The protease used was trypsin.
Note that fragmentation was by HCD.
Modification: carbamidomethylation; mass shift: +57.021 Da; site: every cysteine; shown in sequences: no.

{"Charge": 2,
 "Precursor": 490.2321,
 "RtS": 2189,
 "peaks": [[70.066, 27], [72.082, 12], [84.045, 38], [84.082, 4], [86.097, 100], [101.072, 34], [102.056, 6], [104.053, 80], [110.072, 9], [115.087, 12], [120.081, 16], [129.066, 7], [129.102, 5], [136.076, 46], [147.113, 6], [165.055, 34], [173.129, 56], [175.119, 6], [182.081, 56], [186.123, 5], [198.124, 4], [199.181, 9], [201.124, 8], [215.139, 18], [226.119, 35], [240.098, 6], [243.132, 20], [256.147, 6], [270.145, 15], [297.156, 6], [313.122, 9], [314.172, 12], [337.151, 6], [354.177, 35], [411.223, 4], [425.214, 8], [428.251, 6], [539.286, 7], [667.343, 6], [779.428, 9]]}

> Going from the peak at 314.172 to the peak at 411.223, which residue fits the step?
The residue mass of proline (P) is 97.053, which matches the gap of 97.051.

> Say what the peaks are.
y1 +Y at 182.08, y2 +M at 313.12, b2 +LE at 243.13, b3 +A at 314.17, b4 +P at 411.22, b5 +Q at 539.29, b6 +Q at 667.34, a2 at 215.14, PQ-CO internal at 198.12, PQ internal at 226.12, APQ internal at 297.16, PQQ internal at 354.18, APQQ internal at 425.21, P immonium at 70.07, E-H2O immonium at 84.05, L/I immonium at 86.10, Q immonium at 101.07, E immonium at 102.06, M immonium at 104.05, Y immonium at 136.08

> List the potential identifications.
{"LEAPQQMY": "99%"}

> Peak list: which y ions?
y1 and y2.

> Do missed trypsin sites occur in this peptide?
No missed sites.